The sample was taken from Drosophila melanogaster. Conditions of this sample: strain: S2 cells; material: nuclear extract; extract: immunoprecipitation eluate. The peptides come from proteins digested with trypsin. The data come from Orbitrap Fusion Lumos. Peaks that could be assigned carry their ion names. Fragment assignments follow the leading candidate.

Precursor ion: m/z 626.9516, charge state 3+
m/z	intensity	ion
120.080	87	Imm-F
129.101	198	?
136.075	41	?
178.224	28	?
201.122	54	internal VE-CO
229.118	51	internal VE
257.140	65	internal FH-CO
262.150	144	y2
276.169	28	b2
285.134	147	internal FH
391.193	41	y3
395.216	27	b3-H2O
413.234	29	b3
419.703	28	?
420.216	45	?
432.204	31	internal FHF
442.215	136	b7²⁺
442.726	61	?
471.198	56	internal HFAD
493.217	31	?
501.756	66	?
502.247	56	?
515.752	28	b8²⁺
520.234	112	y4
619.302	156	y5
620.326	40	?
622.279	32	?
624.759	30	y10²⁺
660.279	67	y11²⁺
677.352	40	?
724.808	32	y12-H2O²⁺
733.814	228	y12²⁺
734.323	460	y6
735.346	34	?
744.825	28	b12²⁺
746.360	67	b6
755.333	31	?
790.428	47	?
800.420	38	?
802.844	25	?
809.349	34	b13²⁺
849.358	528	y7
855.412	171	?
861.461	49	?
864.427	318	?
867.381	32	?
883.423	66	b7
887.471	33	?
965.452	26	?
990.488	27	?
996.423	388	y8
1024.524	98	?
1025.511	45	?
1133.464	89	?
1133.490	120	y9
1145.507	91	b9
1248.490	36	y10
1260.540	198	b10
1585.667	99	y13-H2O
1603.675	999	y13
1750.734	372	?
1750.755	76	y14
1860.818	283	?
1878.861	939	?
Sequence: KFHFADHFDDVEESR
Estimated confidence: 0.99
Molecular formula: C84H115N23O27
Monoisotopic mass: 1877.8333 Da
Mass error: -0.2 ppm
Taxon: Drosophila melanogaster
Precursor neutral mass: 1877.833 Da